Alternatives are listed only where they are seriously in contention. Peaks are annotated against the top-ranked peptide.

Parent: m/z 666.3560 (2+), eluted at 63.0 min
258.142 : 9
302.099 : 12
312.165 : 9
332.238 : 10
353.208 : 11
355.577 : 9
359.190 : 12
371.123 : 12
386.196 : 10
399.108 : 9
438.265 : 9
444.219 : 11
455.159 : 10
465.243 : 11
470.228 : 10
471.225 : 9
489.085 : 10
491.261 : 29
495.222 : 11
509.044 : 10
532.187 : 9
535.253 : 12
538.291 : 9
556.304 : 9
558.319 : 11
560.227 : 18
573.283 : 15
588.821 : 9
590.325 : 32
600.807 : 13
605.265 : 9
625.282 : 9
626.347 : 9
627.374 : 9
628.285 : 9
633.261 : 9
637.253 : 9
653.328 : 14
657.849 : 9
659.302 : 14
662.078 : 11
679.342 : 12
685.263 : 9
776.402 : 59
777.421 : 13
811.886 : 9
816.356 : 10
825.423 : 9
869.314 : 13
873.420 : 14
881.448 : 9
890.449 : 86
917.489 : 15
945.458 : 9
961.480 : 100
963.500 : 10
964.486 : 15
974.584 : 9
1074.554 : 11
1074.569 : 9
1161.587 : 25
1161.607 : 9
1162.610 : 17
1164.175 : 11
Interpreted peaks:
491.261 y4
590.325 y5
776.402 y6
890.449 y7
961.480 y8
1074.569 y9
1161.607 y10
258.142 b3
556.304 b6
873.420 y7-NH3
538.291 b6-H2O
657.849 p-NH3(2+)
560.227 int. NWVC[+57.0215]
Candidate sequences:
  GISLANWVC[+57.0215]LAK (prob. 0.99)
PTMs: carbamidomethylation on C9; Chemical formula: C60H98N16O16S; Calculated monoisotopic mass: 1330.7067 Da; Bonds covered: 7 of 11; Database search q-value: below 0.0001; Residues the ladder does not order: G1-I2, C9-K12

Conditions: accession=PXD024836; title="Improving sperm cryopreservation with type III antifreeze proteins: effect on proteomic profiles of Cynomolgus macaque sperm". Sample conditions: organism: Macaca fascicularis; material: sperm. Digest: trypsin. Acquired on timsTOF Pro.